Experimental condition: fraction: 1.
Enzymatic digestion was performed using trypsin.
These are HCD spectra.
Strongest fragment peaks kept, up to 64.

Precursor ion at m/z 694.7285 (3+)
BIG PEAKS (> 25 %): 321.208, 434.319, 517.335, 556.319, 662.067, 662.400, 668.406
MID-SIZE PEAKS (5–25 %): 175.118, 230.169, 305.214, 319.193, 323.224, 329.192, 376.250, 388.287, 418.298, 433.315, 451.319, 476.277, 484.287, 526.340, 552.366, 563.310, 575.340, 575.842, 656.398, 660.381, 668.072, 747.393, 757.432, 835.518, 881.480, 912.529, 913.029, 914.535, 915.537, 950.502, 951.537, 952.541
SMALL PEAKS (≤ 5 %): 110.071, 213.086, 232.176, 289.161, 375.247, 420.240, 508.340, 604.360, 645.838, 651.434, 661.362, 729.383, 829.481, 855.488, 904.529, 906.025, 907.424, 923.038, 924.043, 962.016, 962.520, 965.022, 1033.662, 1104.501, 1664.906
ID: (tmtpro)-IGGK(tmtpro)S(ph)PPPPPPPPR
Confidence: likely
Competing matches: (tmtpro)-LGGK(tmtpro)S(ph)PPPPPPPPR [unlikely]
The sequence fits with Ile and with Leu.
Neutral mass: 2081.164 Da
Assignments (best match): 175.118 is y1, 305.214 is whole tag, 418.298 is b1, 476.277 is y9(2+), 517.335 is b5-98(2+), 660.381 is y6, 662.067 is precursor-98(3+), 757.432 is y7, 951.537 is y9, 952.541 is y9 isotope, 1033.662 is b5-98